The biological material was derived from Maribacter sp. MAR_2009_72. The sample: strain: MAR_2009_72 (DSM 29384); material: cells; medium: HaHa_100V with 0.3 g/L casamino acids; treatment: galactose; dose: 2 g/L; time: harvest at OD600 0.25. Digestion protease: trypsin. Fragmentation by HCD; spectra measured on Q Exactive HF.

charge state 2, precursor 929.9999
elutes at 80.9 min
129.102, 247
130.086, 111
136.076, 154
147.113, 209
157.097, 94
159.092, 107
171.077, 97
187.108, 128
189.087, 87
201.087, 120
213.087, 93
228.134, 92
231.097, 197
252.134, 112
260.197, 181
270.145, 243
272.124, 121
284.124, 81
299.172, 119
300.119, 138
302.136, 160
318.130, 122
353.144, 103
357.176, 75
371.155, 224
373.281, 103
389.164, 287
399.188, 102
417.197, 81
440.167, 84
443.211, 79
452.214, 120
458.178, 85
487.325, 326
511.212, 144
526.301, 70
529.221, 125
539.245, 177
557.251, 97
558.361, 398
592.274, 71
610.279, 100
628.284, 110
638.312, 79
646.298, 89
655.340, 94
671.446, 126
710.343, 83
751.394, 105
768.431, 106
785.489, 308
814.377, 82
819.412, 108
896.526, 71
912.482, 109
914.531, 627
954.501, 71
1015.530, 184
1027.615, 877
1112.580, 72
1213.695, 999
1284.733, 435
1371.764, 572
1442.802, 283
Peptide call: VSTEASAWLENIANLIK (99%)
Mods: none | Calculated monoisotopic mass: 1857.9836 Da | Precursor error: +0.9 ppm | Share of listed intensity explained: 72% | Cleavages seen: 14 of 16 | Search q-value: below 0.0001 | Precursor neutral mass: 1857.985 Da | Order not shown by the fragments: V1-S2, T3-E4
Annotation:
129.10 y1-H2O
130.09 y1-NH3
147.11 y1
159.09 Imm-W
171.08 int(ST-H2O)
187.11 b2
189.09 int(ST)
201.09 int(EA)
213.09 int(TE-H2O)
228.13 int(NI)
231.10 int(TE)
260.20 y2
270.15 b3-H2O
284.12 int(TEA-H2O)
299.17 int(NIA)
300.12 int(STE-H2O)
302.14 int(TEA)
318.13 int(STE)
357.18 int(LEN)
373.28 y3
389.16 int(STEA)
399.19 b4-H2O
417.20 b4
487.33 y4
558.36 y5
671.45 y6
785.49 y7
814.38 b8-H2O
896.53 y8-H2O
914.53 y8
1027.62 y9
1213.70 y10
1284.73 y11
1371.76 y12
1442.80 y13